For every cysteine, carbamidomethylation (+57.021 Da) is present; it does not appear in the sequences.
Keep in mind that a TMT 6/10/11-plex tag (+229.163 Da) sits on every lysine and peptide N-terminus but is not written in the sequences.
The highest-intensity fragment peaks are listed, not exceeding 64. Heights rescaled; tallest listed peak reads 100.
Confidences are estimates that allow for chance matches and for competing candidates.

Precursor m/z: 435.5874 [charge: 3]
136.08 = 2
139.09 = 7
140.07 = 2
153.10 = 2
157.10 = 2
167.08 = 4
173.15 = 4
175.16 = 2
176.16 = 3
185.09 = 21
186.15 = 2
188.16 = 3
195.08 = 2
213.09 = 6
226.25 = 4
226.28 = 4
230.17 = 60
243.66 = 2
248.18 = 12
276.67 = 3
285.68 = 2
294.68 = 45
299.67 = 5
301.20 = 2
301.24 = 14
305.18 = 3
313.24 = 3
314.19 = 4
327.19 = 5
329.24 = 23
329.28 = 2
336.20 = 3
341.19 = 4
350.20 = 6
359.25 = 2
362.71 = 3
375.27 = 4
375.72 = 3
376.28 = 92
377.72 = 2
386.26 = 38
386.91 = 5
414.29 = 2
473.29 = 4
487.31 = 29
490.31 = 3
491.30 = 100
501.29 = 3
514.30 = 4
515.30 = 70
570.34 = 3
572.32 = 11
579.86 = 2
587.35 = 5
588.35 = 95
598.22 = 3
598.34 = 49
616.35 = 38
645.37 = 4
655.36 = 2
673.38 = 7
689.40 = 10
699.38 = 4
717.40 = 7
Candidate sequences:
  VGETTPDK | 0.99
Modified residues: only the fixed ones
Elemental formula: C51[13C]8H99N11[15N]2O19
Calculated mass: 1303.7389 Da
Error: +1.1 ppm
Cleavages seen: 7 of 7
Protein's organism: Homo sapiens
Measured neutral mass: 1303.740 Da
Residues whose order the peaks leave open: none
Fragment annotation: int(PD-28) (185.09); int(PD) (213.09); tag ion (230.17); y3-18^2 (285.68); y3^2 (294.68); a1 (301.24); b1 (329.24); y4-18^2 (336.20); y1-17 (359.25); y1 (376.28); b2 (386.26); y2-18 (473.29); a3 (487.31); y2 (491.30); b3 (515.30); y3-18 (570.34); y3 (588.35); b4-18 (598.34); b4 (616.35); y4 (689.40); b5-18 (699.38); b5 (717.40)

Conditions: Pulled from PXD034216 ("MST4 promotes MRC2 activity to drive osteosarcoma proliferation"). Origin (species): Homo sapiens. Experimental condition: strain: SaOS-2; material: osteosarcoma cells; tmt mix: MST4 overexpression and empty vector control, three replicates each. Protease for the digest: trypsin. The measurements used Orbitrap Fusion as the mass spectrometer and HCD for fragmentation.